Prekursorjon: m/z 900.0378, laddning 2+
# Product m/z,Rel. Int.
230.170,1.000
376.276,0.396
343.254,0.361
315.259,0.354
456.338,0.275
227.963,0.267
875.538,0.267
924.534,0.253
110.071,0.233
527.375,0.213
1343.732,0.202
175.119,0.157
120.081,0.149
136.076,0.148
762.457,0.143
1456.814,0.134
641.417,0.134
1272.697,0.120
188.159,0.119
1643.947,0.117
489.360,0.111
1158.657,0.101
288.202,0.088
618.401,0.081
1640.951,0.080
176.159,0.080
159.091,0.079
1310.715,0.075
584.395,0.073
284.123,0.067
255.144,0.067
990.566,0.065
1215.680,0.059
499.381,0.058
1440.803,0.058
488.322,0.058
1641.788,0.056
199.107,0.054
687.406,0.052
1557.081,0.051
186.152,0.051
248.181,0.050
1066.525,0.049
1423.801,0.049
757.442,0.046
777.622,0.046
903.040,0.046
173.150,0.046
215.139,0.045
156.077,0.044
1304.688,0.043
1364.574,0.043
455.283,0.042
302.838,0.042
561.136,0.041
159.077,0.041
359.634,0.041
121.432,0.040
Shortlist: {"(+229.16)-ILAGGPADLGSELK(+229.16)": "very high"}
Modifications: a TMT 6/10/11-plex tag on the N-terminus and a TMT 6/10/11-plex tag on K14
Chemical formula: C75[13C]8H141N17[15N]2O24
Calculated monoisotopic mass: 1798.0606 Da
Precursor mass error: +0.3 ppm
Share of listed intensity explained: 63%
Bond coverage: 11 of 13
Annotation: tag ion (230.17), int. PAD (284.12), a1 (315.26), b1 (343.25), y1 (376.28), b2 (456.34), y2 (489.36), a3 (499.38), b3 (527.38), b4 (584.40), y3 (618.40), b5 (641.42), y5 (762.46), y6 (875.54), b8 (924.53), y7 (990.57), y9 (1158.66), y10 (1215.68), y11 (1272.70), b12 (1310.72), y12 (1343.73), b13 (1423.80), y13 (1456.81)

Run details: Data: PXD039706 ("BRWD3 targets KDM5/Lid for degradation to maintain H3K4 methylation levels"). The analysed material came from Drosophila melanogaster. 18-24 h embryos lysed in NP40 buffer; anti-HA magnetic bead IP; methanol/chloroform precipitation, trypsin digestion, TMT10plex labelling, pooled; MudPIT (C18/SCX) nanoLC-MS/MS with data-dependent HCD on Orbitrap. Conditions of this sample: material: embryos; time: 18-24 h after egg laying; extract: anti-HA immunoprecipitation; mixed conditions: BRWD3-HA IP and Oregon-R control IP, 3 replicates each. Enzyme used for proteolysis: trypsin. Data were collected with HCD fragmentation on Orbitrap Fusion.